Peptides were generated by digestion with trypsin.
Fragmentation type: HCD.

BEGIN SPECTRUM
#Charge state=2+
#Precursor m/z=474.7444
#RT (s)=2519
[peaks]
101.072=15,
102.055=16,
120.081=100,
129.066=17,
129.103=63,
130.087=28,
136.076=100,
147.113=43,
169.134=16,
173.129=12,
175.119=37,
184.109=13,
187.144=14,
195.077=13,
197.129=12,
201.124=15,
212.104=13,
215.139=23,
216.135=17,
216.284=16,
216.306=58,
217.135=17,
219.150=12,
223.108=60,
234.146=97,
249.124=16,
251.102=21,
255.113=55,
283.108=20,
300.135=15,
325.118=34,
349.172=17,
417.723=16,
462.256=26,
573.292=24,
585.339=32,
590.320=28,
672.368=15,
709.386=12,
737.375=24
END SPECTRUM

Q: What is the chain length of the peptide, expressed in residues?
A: Peptide length = 8 residues.

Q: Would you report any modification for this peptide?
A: None.

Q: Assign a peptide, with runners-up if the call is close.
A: NPFQLDSK (99%)

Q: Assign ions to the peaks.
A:
y(1) 147.11
y(2) 234.15
y(3) 349.17
y(4) 462.26
y(5) 590.32
y(7)^2 417.72
b(2) 212.10
y(1)-H2O 129.10
y(1)-NH3 130.09
y(2)-H2O 216.14
y(5)-NH3 573.29
b(2)-NH3 195.08
a(2) 184.11
imm. Q 101.07
imm. F 120.08

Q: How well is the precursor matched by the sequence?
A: Calculated m/z: 474.7429; error: +3.2 ppm.

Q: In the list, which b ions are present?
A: b2.